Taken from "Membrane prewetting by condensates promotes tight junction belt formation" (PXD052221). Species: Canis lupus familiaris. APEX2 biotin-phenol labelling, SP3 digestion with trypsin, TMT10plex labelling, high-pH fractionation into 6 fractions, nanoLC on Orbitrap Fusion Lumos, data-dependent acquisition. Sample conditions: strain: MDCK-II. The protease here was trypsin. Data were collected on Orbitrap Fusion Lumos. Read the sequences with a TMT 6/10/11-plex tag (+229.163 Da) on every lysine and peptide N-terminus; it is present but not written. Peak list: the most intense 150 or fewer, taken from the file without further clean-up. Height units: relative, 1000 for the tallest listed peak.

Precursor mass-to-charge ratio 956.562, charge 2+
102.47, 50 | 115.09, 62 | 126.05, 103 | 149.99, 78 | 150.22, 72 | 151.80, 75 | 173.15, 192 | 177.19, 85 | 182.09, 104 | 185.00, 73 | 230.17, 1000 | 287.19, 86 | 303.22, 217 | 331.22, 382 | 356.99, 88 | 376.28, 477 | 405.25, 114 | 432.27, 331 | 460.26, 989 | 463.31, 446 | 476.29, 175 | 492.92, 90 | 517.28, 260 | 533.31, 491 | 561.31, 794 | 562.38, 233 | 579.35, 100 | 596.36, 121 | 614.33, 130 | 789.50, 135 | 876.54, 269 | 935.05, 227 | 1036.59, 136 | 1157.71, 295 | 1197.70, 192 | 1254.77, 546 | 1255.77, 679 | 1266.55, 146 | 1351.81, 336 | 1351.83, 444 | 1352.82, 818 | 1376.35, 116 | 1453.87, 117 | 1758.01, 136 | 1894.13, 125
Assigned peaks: 230.17: intact tag | 460.26: b2 | 561.31: b3 | 1255.77: y10 isotope | 1254.77: y10 | 533.31: a3 | 376.28: y1 | 463.31: y2 | 331.22: b1 | 1351.81: y11 | 432.27: a2 | 1157.71: y9 | 876.54: y6 | 562.38: y3 | 303.22: a1 | 476.29: int PPPLA | 1036.59: b8 | 789.50: y5 | 405.25: int PPPL | 579.35: int PPLASL
Rank 1: TETPPPLASLNVSK
Posterior probability: 99%
Modifications: only the fixed ones | Monoisotopic mass: 1911.1083 Da | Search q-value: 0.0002 | Protein: LSM12 homolog (LSM12, A0A8C0SZN9) | Residues: 73-86 | Order not fixed by the main ion series: P6-A8, L10-N11